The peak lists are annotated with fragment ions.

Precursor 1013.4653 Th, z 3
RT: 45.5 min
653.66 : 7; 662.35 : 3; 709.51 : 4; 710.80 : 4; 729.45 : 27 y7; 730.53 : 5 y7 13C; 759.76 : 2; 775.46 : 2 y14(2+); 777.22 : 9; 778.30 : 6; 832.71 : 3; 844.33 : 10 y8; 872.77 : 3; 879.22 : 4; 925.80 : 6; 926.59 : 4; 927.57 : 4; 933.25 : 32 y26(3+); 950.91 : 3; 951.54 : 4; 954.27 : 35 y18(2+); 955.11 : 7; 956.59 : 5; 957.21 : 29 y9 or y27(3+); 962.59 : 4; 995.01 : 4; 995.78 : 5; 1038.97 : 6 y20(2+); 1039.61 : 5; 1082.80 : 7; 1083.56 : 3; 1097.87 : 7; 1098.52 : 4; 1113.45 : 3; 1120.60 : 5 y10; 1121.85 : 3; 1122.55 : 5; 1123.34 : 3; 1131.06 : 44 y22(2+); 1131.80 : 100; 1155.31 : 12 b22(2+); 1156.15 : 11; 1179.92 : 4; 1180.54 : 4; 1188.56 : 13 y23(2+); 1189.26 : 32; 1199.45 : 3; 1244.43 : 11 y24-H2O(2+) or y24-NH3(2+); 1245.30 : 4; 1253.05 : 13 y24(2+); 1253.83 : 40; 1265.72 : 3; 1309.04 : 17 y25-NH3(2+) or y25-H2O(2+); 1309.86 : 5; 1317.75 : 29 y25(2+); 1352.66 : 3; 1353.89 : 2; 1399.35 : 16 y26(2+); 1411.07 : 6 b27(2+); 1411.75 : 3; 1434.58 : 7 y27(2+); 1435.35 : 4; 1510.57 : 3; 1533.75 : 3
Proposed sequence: GIAYQ(deam)EDPSGLGGENEDGKYIDPLADDAK
Match probability: 55%
Alternatives: GIAYQEDPSGLGGEN(deam)EDGKYIDPLADDAK, probability 35%
Localization is not certain.
Neutral mass: 3037.374 Da

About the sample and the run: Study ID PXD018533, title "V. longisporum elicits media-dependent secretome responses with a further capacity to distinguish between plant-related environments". Taxon: Verticillium longisporum. Supernatant proteins precipitated with TCA/acetone, separated by 12% SDS-PAGE, lanes cut into ten slices, in-gel trypsin digestion; C18 PepMap nano-LC with LTQ Velos Pro MS/MS; Proteome Discoverer Sequest/Mascot search, spectral counting. Experimental condition: strain: Vl43; material: culture supernatant (exoproteome); medium: simulated xylem medium; time: 4 days in test medium after 4 days pre-culture. Proteins were proteolysed with trypsin. Measured on LTQ Orbitrap Velos (CID). Expect fragment mass errors of up to 0.5 m/z.